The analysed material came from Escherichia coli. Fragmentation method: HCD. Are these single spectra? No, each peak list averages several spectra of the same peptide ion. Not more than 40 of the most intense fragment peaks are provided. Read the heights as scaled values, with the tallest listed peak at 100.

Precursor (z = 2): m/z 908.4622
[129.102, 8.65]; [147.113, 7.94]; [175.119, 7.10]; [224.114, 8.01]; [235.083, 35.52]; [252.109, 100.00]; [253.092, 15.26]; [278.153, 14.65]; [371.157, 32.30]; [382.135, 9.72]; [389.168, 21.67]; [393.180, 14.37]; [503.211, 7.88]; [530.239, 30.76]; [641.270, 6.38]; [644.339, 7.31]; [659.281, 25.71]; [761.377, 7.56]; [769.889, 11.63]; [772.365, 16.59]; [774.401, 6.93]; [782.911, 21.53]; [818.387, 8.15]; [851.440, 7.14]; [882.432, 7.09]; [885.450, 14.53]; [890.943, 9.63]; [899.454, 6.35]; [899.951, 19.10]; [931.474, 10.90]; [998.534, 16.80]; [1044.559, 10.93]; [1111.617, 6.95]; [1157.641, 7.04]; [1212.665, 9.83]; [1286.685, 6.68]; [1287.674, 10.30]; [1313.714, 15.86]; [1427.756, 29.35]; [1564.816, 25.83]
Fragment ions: [(147.113, "y1"), (278.153, "y2"), (393.180, "y3"), (530.239, "y4"), (659.281, "y5"), (772.365, "y6"), (885.450, "y7"), (998.534, "y8"), (1111.617, "y9"), (1212.665, "y10"), (1313.714, "y11"), (1427.756, "y12"), (1564.816, "y13"), (782.911, "y13++"), (851.440, "y14++"), (252.109, "b2"), (389.168, "b3"), (503.211, "b4"), (818.387, "b7"), (931.474, "b8"), (1044.559, "b9"), (1157.641, "b10"), (1286.685, "b11"), (769.889, "b13++"), (129.102, "y1-H2O"), (641.270, "y5-H2O"), (774.401, "y13-NH3++"), (235.083, "b2-NH3"), (371.157, "b3-H2O"), (761.377, "b13-NH3++"), (224.114, "a2"), (899.454, "p-H2O++"), (899.951, "p-NH3++"), (253.092, "internal-HD"), (382.135, "internal-EHD"), (1287.674, "b11 isotope")]
Best match: NHHNTTILLIEHDMK (confidence 99%)
Cleavages seen: 14 of 14
Protein: High-affinity branched-chain amino acid transport ATP-binding protein LivG (livG, P0A9S7)
Species: Escherichia coli
Stretches of unproven order: none